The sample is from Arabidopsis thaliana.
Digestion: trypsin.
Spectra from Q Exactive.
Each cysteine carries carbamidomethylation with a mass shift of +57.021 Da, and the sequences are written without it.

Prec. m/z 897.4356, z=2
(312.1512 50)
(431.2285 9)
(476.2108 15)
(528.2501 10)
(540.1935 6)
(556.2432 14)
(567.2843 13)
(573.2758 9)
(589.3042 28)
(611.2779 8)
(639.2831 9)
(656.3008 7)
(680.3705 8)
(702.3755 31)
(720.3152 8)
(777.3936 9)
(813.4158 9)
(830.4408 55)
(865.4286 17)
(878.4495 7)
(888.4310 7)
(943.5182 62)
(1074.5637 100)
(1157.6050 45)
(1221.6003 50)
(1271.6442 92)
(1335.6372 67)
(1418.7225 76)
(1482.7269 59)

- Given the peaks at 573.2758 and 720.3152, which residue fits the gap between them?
  Spacing 147.0394 -> methionine (M) with oxidation, residue mass 147.0354.

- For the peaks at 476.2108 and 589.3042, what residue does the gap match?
  Difference 113.0934, in line with leucine or isoleucine (L/I) (residue mass 113.0841).

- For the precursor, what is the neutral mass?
  Neutral mass = 2 × (m/z − 1.00728) = 1792.857 Da.

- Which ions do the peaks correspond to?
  {"y(4)": 476.2108, "y(5) +L": 589.3042, "y(6) +I": 702.3755, "y(7) +Q": 830.4408, "y(8) +L": 943.5182, "y(9) +M": 1074.5637, "y(10) +M[+15.9949]": 1221.6003, "y(11) +N": 1335.6372, "y(12) +F": 1482.7269, "b(3) +PDV": 312.1512, "b(5) +FN": 573.2758, "b(6) +M[+15.9949]": 720.3152, "y(7)-NH3": 813.4158, "y(10)-CH4SO": 1157.6050, "y(11)-CH4SO": 1271.6442, "y(12)-CH4SO": 1418.7225, "b(5)-NH3": 556.2432, "b(6)-CH4SO": 656.3008, "precursor-H2O++": 888.4310, "internal FNM[+15.9949]M": 540.1935}

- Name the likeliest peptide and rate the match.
  PDVFNM[+15.9949]MLQILEDGR [probable]